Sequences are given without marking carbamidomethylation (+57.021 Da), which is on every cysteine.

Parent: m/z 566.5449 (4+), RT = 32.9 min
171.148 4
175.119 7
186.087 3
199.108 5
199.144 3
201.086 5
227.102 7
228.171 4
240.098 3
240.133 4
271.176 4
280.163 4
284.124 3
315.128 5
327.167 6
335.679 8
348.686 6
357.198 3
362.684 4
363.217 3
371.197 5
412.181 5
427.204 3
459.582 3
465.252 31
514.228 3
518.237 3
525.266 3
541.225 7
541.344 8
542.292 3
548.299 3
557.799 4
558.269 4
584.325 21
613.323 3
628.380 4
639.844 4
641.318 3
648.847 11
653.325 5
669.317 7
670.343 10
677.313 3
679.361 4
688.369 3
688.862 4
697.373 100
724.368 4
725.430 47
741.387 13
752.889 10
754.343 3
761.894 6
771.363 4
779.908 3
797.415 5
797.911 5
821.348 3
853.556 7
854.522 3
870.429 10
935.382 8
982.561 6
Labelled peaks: internal VV-28 = 171.148 | y1 = 175.119 | internal GQ = 186.087 | b4-17^2 = 199.108 | internal VV = 199.144 | internal AE = 201.086 | internal EP = 227.102 | b2 = 228.171 | y5^2 = 271.176 | internal PEG = 284.124 | internal DAQ = 315.128 | b6-17^2 = 327.167 | b6^2 = 335.679 | b7-17^2 = 362.684 | y7^2 = 363.217 | b7^2 = 371.197 | internal PEGQ = 412.181 | b8-17^2 = 427.204 | y13^3 = 465.252 | b5-17 = 525.266 | internal PEGQE = 541.225 | y5 = 541.344 | b5 = 542.292 | y11^2 = 584.325 | y6 = 628.380 | y12-18^2 = 639.844 | y12^2 = 648.847 | b6-17 = 653.325 | internal PEGQEK = 669.317 | y13-18^2 = 688.369 | y13-17^2 = 688.862 | y13^2 = 697.373 | b7-17 = 724.368 | y7 = 725.430 | b7 = 741.387 | y14-18^2 = 752.889 | y14^2 = 761.894 | y15^2 = 797.415 | y15^2+i = 797.911 | b8 = 870.429 | y9 = 982.561
Suggested sequence: VKDAQQAEPEGQEKPSPAVVR
Estimated probability: 99%
Elemental formula: C96H159N29O34; Theoretical neutral mass: 2262.1604 Da; Share of listed intensity explained: 81%; Bond coverage: 12 of 20; Taxon: Cricetulus griseus; Precursor neutral mass: 2262.150 Da; Order not shown by the fragments: V1-K2, D3-Q5, G11-Q12, E13-K14, P17-V20

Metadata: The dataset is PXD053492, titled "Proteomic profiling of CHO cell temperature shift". Origin (species): Cricetulus griseus. Recorded for this sample: strain: CHO-K1 (monoclonal antibody producing); material: cells; medium: SFM-II; treatment: temperature shift to 31 °C. Proteins were proteolysed with trypsin. The spectra come from Orbitrap Eclipse, and fragmentation was by HCD.